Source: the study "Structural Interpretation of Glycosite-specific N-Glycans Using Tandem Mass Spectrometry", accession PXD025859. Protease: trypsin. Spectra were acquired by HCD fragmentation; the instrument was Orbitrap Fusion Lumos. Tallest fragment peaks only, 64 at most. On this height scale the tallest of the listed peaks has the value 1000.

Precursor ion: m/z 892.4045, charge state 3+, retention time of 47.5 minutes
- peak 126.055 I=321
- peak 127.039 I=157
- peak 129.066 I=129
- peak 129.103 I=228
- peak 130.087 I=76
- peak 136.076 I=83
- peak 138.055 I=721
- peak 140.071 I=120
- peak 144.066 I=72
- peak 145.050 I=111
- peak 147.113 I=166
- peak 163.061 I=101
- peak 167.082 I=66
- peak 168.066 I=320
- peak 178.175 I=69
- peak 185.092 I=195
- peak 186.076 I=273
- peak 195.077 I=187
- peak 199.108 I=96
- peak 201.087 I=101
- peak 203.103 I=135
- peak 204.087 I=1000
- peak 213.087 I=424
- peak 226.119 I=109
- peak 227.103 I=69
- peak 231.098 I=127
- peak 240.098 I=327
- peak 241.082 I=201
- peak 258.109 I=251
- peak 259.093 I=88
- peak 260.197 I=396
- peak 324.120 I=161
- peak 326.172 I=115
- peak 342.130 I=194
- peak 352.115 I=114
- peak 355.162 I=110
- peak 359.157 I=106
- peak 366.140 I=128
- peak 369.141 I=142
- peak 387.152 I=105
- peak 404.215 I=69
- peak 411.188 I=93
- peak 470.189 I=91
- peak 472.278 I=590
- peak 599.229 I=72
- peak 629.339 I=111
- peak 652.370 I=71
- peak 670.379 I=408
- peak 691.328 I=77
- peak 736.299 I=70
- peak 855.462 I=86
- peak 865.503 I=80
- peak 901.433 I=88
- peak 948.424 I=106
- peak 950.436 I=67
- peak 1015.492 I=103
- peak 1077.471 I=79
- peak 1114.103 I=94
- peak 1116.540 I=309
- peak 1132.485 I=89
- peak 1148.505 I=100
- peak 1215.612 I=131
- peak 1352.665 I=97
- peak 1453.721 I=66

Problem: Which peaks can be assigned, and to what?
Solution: 129.103 (y1-H2O), 130.087 (y1-NH3), 136.076 (imm(Y)), 147.113 (y1), 203.103 (a2), 213.087 (b2-H2O), 231.098 (b2), 260.197 (y2), 326.172 (internal PDL), 342.130 (b3-H2O), 359.157 (internal TEQ), 369.141 (internal EQE-H2O), 387.152 (internal EQE), 411.188 (internal PTPD), 470.189 (b4-H2O), 472.278 (y4), 599.229 (b5-H2O), 652.370 (y6-H2O), 670.379 (y6), 855.462 (y8), 901.433 (y16++), 1015.492 (y9), 1116.540 (y10), 1215.612 (y11), 1352.665 (y12), 1453.721 (y13)

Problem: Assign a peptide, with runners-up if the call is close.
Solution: ETEQEEQGQYTHVTC[Carbamidomethyl]GQPTPDLK (confidence 99%)

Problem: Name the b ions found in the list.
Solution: b2.

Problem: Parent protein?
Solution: Potassium voltage-gated channel subfamily A member 6 (Kcna6, Q61923, Mus musculus), residues 468 to 490.